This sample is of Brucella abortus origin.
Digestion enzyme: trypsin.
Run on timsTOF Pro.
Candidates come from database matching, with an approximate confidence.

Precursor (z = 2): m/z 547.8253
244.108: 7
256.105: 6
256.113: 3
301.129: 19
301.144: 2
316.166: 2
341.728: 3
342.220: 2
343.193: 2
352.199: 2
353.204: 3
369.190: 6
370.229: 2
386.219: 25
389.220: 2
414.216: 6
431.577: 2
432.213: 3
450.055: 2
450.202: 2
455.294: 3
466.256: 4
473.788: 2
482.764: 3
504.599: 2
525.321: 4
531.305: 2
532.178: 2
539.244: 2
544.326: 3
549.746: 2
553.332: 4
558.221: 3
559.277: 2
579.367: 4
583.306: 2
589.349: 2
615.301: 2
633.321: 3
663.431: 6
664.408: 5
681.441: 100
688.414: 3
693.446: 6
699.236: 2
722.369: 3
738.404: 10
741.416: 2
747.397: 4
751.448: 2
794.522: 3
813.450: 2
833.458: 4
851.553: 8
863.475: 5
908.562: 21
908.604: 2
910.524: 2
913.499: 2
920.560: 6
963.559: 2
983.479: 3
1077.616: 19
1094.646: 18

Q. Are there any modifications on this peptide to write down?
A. No modifications to list.

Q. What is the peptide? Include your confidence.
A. WGGIPARPIK
Estimated confidence: confident

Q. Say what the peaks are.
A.
- 244.108: b2
- 301.129: b3
- 386.219: a4
- 414.216: b4
- 466.256: b9-NH3 2+
- 664.408: y6-NH3
- 681.441: y6
- 738.404: b7
- 794.522: y7
- 851.553: y8
- 908.562: y9
- 1094.646: parent

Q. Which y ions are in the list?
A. y6, y7, y8 and y9.